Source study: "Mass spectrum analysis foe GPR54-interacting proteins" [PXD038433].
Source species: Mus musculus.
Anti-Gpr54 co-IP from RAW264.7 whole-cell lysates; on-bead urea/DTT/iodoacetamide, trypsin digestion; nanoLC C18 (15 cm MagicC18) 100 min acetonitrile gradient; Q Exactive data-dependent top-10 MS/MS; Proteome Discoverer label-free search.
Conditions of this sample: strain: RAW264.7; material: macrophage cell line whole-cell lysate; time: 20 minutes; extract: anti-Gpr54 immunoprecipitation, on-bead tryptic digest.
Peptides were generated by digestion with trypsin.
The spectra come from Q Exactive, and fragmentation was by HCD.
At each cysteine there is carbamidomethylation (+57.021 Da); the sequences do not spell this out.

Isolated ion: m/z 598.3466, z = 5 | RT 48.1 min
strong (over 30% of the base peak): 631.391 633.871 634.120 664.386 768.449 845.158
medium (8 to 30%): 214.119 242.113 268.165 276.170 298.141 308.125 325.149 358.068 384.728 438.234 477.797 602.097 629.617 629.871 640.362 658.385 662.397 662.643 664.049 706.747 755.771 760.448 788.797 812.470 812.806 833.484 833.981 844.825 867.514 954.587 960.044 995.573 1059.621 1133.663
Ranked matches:
#1 (fo)-NVTLPAVFKAPIRPDIVNFVHTNLRK (0.35)
#2 none of these (0.65)
Interpreted peaks: y5 at 631.39; y6 at 768.45; y6(2+) at 384.73; y7 at 867.51; y16(2+) at 960.04; y17(2+) at 995.57; y17(3+) at 664.05; y18(2+) at 1059.62; y18(3+) at 706.75; y19(3+) at 755.77; y20(3+) at 788.80; y21(3+) at 812.47; y22(3+) at 844.83; b2 at 242.11; b3-H2O at 325.15; b4-H2O at 438.23; a2 at 214.12; PAV internal at 268.17; FK internal at 276.17; y17(3+) 13C at 664.39; y21(3+) 13C at 812.81; y22(3+) 13C at 845.16